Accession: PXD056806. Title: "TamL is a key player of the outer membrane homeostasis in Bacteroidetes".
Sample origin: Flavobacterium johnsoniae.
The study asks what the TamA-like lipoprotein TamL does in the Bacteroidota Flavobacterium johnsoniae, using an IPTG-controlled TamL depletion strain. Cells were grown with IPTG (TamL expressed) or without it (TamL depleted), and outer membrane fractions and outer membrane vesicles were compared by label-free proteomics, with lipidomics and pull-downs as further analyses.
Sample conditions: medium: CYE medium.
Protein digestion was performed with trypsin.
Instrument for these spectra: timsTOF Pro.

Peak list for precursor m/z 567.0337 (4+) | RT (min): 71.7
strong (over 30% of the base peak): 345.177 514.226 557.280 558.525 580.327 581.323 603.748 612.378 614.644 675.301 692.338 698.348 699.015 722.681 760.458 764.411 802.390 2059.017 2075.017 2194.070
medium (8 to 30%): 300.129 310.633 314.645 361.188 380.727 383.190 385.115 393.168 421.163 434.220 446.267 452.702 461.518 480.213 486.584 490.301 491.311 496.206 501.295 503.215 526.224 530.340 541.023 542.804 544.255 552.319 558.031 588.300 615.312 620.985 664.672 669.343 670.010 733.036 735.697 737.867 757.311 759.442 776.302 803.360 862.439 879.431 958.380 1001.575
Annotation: 612.378 y5, 759.442 y6, 1001.575 y8, 501.295 y8 2+, 580.327 y10 2+, 879.431 y15 2+, 669.343 y17 3+, 698.348 y18 3+, 2194.070 y19, 542.804 y9-H2O 2+, 802.390 y14-NH3 2+, 2075.017 y18-H2O
Call: ATSFTHAMQMGTEIFHSLKK [0.90]
PTMs: none; Elemental formula: C100H157N27O29S2; Monoisotopic mass: 2264.1082 Da; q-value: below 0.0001; From protein: Enolase (eno, A5FN12); Taxon: Flavobacterium johnsoniae; Order not fixed by the main ion series: F4-T5, H6-M10, G11-T12, E13-I14, H16-K20